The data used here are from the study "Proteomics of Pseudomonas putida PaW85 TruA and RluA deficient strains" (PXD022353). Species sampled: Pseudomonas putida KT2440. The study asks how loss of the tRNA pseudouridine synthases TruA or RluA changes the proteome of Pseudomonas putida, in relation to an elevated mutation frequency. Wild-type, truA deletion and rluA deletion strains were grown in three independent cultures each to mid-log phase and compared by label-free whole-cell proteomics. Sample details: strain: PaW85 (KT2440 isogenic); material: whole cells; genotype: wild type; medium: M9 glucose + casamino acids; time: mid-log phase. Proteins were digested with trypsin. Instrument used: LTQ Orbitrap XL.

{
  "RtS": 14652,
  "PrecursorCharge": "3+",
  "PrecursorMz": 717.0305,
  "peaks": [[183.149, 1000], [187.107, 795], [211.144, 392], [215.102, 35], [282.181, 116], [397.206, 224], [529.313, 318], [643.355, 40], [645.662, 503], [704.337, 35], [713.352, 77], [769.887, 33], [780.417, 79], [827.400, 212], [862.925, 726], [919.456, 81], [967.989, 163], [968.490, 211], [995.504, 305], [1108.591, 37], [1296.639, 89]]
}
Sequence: DVPIADIEGMISQHNPWVK, probability 50%; alternatively DVPLADIEGMISQHNPWVK, probability 50%
The sequence fits with Ile and with Leu.
What each peak is for the first candidate: 183.149: internal PI-CO | 187.107: a2 | 862.925: y15²⁺ | 645.662: y17³⁺ | 211.144: internal PI | 529.313: y4 | 995.504: y8 | 397.206: internal PIAD | 827.400: y14²⁺ | 968.490: y17²⁺ M+1 | 967.989: y17²⁺ | 282.181: internal PIA | 1296.639: y11 | 919.456: y16²⁺ | 780.417: y6 | 713.352: y12²⁺ | 643.355: y5 | 1108.591: y9 | 215.102: b2 | 704.337: y12-H2O²⁺ | 769.887: y13²⁺